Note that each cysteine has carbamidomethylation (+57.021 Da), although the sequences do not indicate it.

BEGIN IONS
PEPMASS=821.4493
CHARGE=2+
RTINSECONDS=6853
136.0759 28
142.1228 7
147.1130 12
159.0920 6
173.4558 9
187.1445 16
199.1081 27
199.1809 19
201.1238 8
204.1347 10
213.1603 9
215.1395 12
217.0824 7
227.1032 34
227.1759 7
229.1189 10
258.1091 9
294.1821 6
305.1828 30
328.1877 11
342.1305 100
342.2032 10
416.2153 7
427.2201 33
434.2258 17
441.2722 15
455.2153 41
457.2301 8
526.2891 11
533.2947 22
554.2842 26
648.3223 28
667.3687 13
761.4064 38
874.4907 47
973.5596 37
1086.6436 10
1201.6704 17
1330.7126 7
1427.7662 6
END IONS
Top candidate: LTPEDIVIIDVETGK
Confidence in the match: confident, 99%
Calculated monoisotopic mass: 1640.8873 Da | Mass error: -2.0 ppm | Source protein: Putative L-ribulose-5-phosphate 4-epimerase (fucA, D5RDA7) | Position in protein: 52-66 | Taxon: Fusobacterium nucleatum | Order not fixed by the main ion series: L1-T2
Fragment matches: 147.11 -> y1; 187.14 -> a2; 199.11 -> TP internal; 199.18 -> II-CO internal; 201.12 -> DI-CO internal; 204.13 -> y2; 213.16 -> IV internal; 215.14 -> b2; 227.10 -> PE internal; 227.18 -> II internal; 229.12 -> DI internal; 294.18 -> b3-H2O; 305.18 -> y3; 328.19 -> DIV internal; 342.13 -> PED internal; 342.20 -> IID internal; 416.22 -> y4-H2O; 434.23 -> y4; 441.27 -> DIVI internal; 455.22 -> PEDI internal; 457.23 -> EDIV internal; 533.29 -> y5; 554.28 -> PEDIV internal; 648.32 -> y6; 667.37 -> PEDIVI internal; 761.41 -> y7; 874.49 -> y8; 973.56 -> y9; 1086.64 -> y10; 1201.67 -> y11; 1330.71 -> y12; 1427.77 -> y13

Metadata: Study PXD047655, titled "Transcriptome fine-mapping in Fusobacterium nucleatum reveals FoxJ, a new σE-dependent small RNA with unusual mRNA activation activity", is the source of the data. Sample: Fusobacterium nucleatum subsp. nucleatum ATCC 23726. Experimental condition: strain: ATCC 23726; material: cells; genome: NZ_CP028109.1. Enzyme used for proteolysis: trypsin. Mass spectrometer Orbitrap Fusion, fragmentation HCD.